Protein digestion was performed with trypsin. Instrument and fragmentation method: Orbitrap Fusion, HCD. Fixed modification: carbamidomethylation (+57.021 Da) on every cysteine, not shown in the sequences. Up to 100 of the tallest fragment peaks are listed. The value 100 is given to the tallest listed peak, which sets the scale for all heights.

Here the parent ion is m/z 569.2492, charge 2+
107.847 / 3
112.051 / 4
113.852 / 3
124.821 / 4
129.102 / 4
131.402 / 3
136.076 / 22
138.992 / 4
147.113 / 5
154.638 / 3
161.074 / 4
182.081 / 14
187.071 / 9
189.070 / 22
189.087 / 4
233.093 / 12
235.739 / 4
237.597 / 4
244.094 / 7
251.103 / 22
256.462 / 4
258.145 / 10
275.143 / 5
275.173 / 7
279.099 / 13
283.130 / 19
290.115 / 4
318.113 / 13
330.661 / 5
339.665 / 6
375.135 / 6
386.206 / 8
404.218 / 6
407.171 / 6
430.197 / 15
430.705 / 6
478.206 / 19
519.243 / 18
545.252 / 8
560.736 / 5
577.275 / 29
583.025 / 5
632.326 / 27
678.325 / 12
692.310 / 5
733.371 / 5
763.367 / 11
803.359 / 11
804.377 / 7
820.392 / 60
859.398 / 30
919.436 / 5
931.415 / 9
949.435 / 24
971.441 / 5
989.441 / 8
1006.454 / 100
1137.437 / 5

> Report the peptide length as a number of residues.
The peptide has 10 residues.

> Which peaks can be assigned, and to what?
147.113 = y1+; 275.173 = y2+; 404.218 = y3+; 519.243 = y4+; 632.326 = y5+; 763.367 = y6+; 820.392 = y7+; 949.435 = y8+; 1006.454 = y9+; 189.070 = b2+; 318.113 = b3+; 375.135 = b4+; 129.102 = y1-H2O+; 258.145 = y2-NH3+; 386.206 = y3-H2O+; 803.359 = y7-NH3+; 931.415 = y8-H2O+; 161.074 = a2+; 290.115 = a3+; 560.736 = prec-NH3++; 187.071 = internal-GE; 244.094 = internal-GEG

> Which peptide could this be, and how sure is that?
MGEGMLDEQK - very high

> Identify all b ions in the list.
b2, b3 and b4.

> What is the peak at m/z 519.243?
The peak at m/z 519.243 is assigned to y4+, which represents the last 4 residues (DEQK), charge 1+.

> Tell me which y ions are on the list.
y1, y2, y3, y4, y5, y6, y7, y8 and y9.